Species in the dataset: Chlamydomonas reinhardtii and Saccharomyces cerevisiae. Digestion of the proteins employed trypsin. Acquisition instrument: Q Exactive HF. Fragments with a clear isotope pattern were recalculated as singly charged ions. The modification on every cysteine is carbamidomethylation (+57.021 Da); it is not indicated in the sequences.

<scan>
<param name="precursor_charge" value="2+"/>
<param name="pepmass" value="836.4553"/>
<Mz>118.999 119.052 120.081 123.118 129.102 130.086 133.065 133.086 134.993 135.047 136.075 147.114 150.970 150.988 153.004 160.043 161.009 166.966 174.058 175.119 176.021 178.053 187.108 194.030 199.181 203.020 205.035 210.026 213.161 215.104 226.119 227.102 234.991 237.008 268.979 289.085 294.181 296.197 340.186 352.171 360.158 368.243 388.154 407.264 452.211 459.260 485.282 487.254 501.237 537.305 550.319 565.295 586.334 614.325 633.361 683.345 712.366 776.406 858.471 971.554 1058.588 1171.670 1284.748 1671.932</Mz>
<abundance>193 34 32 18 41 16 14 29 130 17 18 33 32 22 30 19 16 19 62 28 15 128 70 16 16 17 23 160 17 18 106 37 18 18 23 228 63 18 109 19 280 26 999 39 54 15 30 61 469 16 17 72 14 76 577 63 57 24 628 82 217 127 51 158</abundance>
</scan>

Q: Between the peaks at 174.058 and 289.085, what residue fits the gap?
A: The observed gap, 115.027, agrees with the residue mass of aspartate (D), 115.027.

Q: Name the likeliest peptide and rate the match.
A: [+42.0106]-MDVLLSLPQPELFK (prob. 99%)

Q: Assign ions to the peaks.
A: 388.154 [b3] | 858.471 [y7] | 633.361 [y5] | 501.237 [b4] | 360.158 [a3] | 289.085 [b2] | 1058.588 [y9] | 1171.670 [y10] | 340.186 [int. PEL] | 226.119 [int. PQ] | 971.554 [y8] | 614.325 [b5] | 565.295 [int. PQPEL] | 187.108 [int. DV-28] | 294.181 [y2] | 683.345 [b6-18] | 174.058 [b1] | 487.254 [int. PELF] | 712.366 [int. PQPELF] | 452.211 [int. PQPE] | 1284.748 [y11] | 129.102 [y1-18] | 407.264 [y3] | 227.102 [int. PE] | 147.114 [y1] | 120.081 [imm. F] | 215.104 [int. DV] | 213.161 [int. VL] | 130.086 [y1-17] | 586.334 [y10^2]

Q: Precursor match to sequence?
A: By calculation the m/z is 836.4549, which means an error of +0.4 ppm.

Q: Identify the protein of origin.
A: Uncharacterized TLC domain-containing protein YPR114W (YPR114W, Q06107, Saccharomyces cerevisiae), residues 1 to 14.

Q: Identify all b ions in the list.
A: b1, b2, b3, b4 and b5.